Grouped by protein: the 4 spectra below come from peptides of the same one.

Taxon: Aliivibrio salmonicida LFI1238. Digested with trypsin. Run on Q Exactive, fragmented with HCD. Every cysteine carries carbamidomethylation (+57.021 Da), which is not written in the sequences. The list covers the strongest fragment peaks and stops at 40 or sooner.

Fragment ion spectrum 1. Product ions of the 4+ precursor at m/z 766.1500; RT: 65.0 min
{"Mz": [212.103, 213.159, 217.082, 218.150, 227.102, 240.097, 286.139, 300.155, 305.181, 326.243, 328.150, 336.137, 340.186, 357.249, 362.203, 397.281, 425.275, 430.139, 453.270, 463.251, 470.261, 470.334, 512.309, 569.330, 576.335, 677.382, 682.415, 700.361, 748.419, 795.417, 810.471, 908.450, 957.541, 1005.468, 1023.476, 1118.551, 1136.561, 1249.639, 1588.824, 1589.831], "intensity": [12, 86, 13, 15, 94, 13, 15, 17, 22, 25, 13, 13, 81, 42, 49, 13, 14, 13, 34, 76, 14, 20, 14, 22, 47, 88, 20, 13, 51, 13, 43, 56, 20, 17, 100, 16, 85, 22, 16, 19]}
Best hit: LVLADGLQFASEQTPELIIDCATLTGSAK, very high
Peak identities:
y2 +AK	218.150
y3 +S	305.181
y4 +G	362.203
y5 +T	463.251
y6 +L	576.335
y7 +T	677.382
y8 +A	748.419
y9 +C	908.450
y10 +D	1023.476
y11 +I	1136.561
y12 +I	1249.639
y15 +PEL	1588.824
b2 +LV	213.159
b3 +L	326.243
b4 +A	397.281
b5 +D	512.309
b6 +G	569.330
b7 +L	682.415
b8 +Q	810.471
b9 +F	957.541
y10-H2O	1005.468
y11-H2O	1118.551
SE internal	217.082
PE internal	227.102
DGL internal	286.139
LAD internal	300.155
TPE internal	328.150
PEL internal	340.186
PELI internal	453.270
y15 iso1	1589.831

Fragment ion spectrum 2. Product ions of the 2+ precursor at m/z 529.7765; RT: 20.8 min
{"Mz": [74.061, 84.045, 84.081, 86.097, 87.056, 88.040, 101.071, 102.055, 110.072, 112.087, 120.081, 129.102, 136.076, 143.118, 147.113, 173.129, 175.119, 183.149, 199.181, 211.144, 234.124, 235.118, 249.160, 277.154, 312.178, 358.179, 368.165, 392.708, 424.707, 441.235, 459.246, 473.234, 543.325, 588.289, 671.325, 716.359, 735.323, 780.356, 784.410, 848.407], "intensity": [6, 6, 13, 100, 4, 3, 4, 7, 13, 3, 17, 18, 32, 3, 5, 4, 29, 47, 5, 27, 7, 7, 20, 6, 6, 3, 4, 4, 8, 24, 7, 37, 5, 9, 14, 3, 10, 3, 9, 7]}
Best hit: LPLM(+15.99)EFHR, very high
Peak identities:
y1 +R	175.119
y2 +H	312.178
y3 +F	459.246
y4 +E	588.289
y5 +M(+15.99)	735.323
y5++	368.165
y6 +L	848.407
y6++	424.707
y7++ +P	473.234
b2 +LP	211.144
y3-H2O	441.235
y5-CH4SO	671.325
y6-CH4SO	784.410
y6-CH4SO++	392.708
a2	183.149
PLM(+15.99) internal	358.179
imm. E-H2O	84.045
imm. L/I	86.097
imm. E	102.055
imm. H	110.072
imm. R-NH3	112.087
imm. F	120.081

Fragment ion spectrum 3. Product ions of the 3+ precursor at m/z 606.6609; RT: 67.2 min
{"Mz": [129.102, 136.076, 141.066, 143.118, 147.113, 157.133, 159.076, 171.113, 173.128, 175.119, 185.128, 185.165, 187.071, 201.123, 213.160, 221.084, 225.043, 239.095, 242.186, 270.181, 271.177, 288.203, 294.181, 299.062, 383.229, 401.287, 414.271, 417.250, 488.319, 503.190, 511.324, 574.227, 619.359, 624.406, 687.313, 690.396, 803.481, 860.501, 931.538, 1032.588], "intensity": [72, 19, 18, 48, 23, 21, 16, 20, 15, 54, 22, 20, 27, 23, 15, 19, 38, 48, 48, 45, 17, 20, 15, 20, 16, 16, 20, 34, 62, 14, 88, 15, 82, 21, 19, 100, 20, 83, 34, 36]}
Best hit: ADMGGAALVTAGLAMSILR, very high
Peak identities:
y1 +R	175.119
y2 +L	288.203
y3 +I	401.287
y4 +S	488.319
y5 +M	619.359
y6 +A	690.396
y7 +L	803.481
y8 +G	860.501
y9 +A	931.538
y10 +T	1032.588
b2 +AD	187.071
b6	503.190
b7 +A	574.227
b8 +L	687.313
y2-NH3	271.177
a2	159.076
GL-CO internal	143.118
AL-CO internal	157.133
GL internal	171.113
VT-CO internal	173.128
AL internal	185.128
LV-CO internal	185.165
VT internal	201.123
LV internal	213.160

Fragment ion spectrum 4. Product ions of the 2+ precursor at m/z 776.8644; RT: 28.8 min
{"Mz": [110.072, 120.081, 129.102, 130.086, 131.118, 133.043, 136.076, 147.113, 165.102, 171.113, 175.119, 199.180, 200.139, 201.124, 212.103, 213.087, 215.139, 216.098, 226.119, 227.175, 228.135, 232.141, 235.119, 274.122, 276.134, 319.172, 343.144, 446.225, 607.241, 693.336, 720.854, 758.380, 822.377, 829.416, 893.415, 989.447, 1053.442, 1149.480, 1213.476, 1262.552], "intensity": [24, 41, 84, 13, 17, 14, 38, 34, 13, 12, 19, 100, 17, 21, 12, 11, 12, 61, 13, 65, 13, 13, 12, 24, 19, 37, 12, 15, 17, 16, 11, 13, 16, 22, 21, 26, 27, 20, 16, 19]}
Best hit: LILCCAENM(+15.99)ISGR, high
Peak identities:
y1 +R	175.119
y2 +G	232.141
y3 +S	319.172
y6 +NM(+15.99)I	693.336
y7 +E	822.377
y8 +A	893.415
y9 +C	1053.442
y10 +C	1213.476
y10++	607.241
b2 +LI	227.175
y7-CH4SO	758.380
y8-CH4SO	829.416
y9-CH4SO	989.447
y10-CH4SO	1149.480
a2	199.180
imm. C(cam)	133.043

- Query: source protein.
  Peptidase B (Aminopeptidase B) (pepB, B6EGY2).

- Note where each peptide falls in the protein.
  ADMGGAALVTAGLAMSILR (218-236), LILCCAENMISGR (244-256), LVLADGLQFASEQTPELIIDCATLTGSAK (283-311), LPLMEFHR (346-353).

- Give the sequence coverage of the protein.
  69/428 residues (16%).